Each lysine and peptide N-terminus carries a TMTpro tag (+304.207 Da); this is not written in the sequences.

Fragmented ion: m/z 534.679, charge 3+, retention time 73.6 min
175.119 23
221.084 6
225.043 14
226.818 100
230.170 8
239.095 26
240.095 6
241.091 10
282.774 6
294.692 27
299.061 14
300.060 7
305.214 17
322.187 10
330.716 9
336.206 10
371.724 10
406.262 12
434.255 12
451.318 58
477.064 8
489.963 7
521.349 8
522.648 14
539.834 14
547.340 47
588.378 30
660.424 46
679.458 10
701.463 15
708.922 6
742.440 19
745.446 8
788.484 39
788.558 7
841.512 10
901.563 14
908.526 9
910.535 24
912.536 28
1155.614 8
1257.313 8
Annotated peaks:
- y1 +K, 451.318
- y2 +H, 588.378
- y2++, 294.692
- y3 +L, 701.463
- b1 +E, 434.255
- b2 +I, 547.340
- b3 +I, 660.424
- b4 +Q, 788.484
- b5 +I, 901.563
- a1, 406.262
- whole tag, 305.214
Top hit: EIIQILHK
Probability correct: 0.99
Other contenders: nothing close
Modified residues: only the fixed ones | Formula: C62[13C]14H130N14[15N]4O18 | Calculated mass: 1601.0162 Da | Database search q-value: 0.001 | Taxon: Bdellovibrio bacteriovorus | Measured neutral mass: 1601.015 Da

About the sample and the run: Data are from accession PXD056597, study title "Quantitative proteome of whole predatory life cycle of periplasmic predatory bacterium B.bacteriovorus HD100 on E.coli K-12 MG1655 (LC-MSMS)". Taxon: Bdellovibrio bacteriovorus HD100. The proteins had been digested by trypsin. The experiment used Orbitrap Fusion Lumos as its mass spectrometer.